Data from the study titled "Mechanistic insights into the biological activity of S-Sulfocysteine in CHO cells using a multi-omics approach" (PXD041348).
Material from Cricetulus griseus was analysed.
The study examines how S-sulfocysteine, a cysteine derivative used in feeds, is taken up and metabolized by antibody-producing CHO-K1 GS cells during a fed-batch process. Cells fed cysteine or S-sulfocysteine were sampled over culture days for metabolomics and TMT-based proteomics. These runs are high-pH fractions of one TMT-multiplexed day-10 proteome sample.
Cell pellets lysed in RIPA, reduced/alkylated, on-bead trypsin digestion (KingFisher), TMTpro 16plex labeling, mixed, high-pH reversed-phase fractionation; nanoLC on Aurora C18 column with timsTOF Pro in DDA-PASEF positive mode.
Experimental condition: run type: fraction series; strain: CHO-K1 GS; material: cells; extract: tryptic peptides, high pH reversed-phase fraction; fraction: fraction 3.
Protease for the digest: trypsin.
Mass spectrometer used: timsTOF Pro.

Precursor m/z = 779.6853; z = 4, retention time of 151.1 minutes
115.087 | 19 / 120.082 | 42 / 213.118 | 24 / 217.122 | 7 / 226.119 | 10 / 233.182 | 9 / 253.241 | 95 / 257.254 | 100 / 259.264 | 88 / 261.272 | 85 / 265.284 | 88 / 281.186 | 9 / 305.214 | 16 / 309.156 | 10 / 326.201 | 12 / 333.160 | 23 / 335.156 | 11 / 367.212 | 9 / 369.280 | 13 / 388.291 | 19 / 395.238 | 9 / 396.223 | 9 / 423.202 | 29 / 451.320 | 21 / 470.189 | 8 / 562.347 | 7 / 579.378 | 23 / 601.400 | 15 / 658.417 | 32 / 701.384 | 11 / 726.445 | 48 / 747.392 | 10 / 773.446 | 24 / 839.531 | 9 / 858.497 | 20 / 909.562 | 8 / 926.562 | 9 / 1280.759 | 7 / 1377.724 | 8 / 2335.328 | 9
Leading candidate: (ac)-AVLDGPAK(tmtpro)PNLALNPQEDSLFQK(tmtpro)
Confidence: very likely
Modifications: acetylation on the N-terminus, a TMTpro tag on K8 and a TMTpro tag on K23
Molecular formula: C128[13C]14H229N31[15N]4O42
Precursor mass error: -2.9 ppm
Bond coverage: 5 of 22
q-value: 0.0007
From protein: MKI67 FHA domain-interacting nucleolar phosphoprotein (Nifk, G3H134)
Protein positions: 2-24
Protein's organism: Cricetulus griseus
Neutral mass: 3114.712 Da
Matched peaks:
451.320	y1
579.378	y2
726.445	y3
839.531	y4
926.562	y5
562.347	y2-NH3
1377.724	y9-H2O
120.082	immonium F
305.214	tag ion